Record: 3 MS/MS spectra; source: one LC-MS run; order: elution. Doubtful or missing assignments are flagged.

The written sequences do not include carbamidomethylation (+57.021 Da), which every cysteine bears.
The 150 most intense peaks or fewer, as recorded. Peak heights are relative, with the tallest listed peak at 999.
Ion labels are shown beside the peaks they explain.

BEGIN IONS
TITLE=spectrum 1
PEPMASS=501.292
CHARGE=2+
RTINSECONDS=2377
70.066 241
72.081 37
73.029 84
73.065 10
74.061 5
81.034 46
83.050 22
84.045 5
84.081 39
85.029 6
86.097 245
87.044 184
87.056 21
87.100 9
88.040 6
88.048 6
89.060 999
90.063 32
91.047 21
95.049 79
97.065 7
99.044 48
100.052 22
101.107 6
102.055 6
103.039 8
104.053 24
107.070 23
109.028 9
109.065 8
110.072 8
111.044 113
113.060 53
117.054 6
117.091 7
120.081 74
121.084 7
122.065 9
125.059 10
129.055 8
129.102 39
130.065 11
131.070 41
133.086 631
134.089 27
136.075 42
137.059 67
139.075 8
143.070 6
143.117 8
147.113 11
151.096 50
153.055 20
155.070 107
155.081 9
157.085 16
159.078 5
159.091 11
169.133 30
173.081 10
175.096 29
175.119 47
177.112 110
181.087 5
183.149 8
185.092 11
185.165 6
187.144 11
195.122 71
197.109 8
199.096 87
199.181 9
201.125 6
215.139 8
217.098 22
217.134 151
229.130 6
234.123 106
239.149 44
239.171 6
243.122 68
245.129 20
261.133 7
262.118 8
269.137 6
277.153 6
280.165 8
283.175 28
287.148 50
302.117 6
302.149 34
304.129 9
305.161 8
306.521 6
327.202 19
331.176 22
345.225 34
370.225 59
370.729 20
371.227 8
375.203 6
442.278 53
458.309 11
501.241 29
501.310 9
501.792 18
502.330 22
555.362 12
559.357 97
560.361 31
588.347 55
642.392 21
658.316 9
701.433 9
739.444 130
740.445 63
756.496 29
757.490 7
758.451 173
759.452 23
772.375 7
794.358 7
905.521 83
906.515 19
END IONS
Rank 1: unknown
Neutral mass: 1000.569 Da

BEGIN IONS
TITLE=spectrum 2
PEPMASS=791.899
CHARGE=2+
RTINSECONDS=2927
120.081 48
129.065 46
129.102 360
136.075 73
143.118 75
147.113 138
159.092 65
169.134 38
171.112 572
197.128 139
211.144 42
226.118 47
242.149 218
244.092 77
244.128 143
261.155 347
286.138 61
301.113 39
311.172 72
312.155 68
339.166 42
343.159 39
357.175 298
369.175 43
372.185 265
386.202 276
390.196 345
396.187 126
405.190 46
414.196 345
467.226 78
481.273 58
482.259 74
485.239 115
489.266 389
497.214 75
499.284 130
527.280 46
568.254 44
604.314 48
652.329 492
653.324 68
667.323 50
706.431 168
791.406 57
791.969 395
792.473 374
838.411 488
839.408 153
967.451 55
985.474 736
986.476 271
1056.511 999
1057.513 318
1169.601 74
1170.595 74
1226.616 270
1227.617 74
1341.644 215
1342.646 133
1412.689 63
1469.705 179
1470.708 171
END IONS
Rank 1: none found
Neutral mass: 1581.783 Da

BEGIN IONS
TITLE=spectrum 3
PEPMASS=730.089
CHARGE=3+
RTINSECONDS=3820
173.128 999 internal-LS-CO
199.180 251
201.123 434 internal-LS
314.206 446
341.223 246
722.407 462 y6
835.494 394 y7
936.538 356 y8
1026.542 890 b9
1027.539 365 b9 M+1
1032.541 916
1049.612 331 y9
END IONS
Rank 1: KPELLTTNEILTLSELFVK (0.90)
Modifications: none
Calculated mass: 2187.2402 Da
Source protein: Molybdenum cofactor biosynthesis protein 1 (NEZAVI_LOCUS2848, A0A9P0E8I6)
Protein's organism: Nezara viridula
Neutral mass: 2187.245 Da

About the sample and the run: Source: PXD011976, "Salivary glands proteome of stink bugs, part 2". Organism(s): Nezara viridula. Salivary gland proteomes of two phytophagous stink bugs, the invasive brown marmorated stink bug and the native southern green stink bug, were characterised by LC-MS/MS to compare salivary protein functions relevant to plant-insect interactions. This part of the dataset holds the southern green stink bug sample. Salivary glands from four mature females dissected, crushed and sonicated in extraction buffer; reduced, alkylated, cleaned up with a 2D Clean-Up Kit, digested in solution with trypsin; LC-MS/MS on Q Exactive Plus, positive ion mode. Sample details: material: salivary glands; sex and stage: mature female; extract: soluble protein extract, trypsin digest. Cleaved with trypsin. Analysis was carried out on Q Exactive Plus.